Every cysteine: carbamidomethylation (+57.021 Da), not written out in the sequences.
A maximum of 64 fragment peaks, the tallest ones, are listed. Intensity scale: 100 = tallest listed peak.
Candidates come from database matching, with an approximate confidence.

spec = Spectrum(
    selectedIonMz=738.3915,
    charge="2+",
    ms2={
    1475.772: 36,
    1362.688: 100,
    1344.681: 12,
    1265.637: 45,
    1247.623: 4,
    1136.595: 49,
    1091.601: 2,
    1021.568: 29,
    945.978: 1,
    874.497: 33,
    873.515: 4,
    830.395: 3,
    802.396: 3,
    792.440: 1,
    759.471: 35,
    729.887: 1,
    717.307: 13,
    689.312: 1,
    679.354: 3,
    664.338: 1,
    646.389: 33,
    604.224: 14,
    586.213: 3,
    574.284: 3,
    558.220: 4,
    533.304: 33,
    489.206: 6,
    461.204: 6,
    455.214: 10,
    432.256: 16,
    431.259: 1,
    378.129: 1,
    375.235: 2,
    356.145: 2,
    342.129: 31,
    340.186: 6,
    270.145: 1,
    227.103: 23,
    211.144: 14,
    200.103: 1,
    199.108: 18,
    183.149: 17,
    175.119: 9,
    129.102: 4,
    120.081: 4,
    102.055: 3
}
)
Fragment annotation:
- 175.119: y(1) +R
- 375.235: y(3) +SL
- 432.256: y(4) +G
- 533.304: y(5) +T
- 646.389: y(6) +L
- 759.471: y(7) +L
- 874.497: y(8) +D
- 1021.568: y(9) +F
- 1136.595: y(10) +D
- 1265.637: y(11) +E
- 1362.688: y(12) +P
- 211.144: b(2) +LP
- 340.186: b(3) +E
- 455.214: b(4) +D
- 717.307: b(6) +FD
- 830.395: b(7) +L
- 1247.623: y(11)-H2O
- 1344.681: y(12)-H2O
- 183.149: a(2)
- 689.312: a(6)
- 802.396: a(7)
- 1475.772: prec
- 199.108: int. PE-CO
- 227.103: int. PE
- 342.129: int. PED
- 378.129: int. DFD
- 604.224: int. PEDFD
- 102.055: Imm-E
- 120.081: Imm-F
Peptide call: LPEDFDLLTGSLR - confident
Modified residues: none | Formula: C66H106N16O22 | Monoisotopic mass: 1474.7668 Da | Intensity explained: 93% | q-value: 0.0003 | Protein: Calponin-homology (CH) domain-containing protein (NEMVEDRAFT_v1g239614, A7RNL3) | Position in protein: 2708-2720 | Taxon: Nematostella vectensis | Precursor neutral mass: 1474.768 Da | Order taken from the database: S11-L12

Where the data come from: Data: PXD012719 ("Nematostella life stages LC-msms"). Origin (species): Nematostella vectensis. The protease here was trypsin. The instrument in this experiment was Q Exactive. Peaks come from MaxQuant's processed lists, in which most multiply charged fragments are given as 1+.